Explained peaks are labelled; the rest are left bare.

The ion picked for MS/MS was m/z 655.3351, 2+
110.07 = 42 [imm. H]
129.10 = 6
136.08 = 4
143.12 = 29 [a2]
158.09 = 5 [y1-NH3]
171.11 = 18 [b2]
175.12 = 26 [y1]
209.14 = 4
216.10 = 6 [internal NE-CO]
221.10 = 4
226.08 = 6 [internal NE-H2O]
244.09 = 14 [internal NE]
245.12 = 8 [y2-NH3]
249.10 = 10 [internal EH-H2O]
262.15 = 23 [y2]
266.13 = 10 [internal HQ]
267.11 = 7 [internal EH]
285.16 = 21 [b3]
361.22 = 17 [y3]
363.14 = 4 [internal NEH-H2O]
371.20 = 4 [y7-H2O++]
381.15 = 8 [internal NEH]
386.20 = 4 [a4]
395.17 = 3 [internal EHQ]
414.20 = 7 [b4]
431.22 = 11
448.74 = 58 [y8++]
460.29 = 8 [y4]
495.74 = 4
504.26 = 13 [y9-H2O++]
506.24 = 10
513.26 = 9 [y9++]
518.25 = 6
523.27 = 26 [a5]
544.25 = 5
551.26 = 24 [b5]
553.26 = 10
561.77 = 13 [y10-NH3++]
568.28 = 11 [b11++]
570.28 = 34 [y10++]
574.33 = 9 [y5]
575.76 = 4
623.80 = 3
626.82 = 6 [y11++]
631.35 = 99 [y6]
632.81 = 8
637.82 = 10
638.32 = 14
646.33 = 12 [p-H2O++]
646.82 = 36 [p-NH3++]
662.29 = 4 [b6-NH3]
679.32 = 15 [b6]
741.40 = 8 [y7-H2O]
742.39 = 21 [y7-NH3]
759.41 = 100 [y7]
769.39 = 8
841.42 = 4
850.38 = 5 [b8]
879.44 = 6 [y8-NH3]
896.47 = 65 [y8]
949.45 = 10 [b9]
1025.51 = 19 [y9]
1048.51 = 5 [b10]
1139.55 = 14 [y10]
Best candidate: GLNEHQGNVVSR
Probability: 0.99
Other contenders: n/a
Molecular formula: C53H88N20O19; Calculated monoisotopic mass: 1308.6535 Da; Mass error: +1.7 ppm; Bonds covered: 11 of 11; Observed mass: 1308.656 Da; Order not shown by the fragments: none

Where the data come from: The peptides come from proteins digested with trypsin. Instrument = Q Exactive.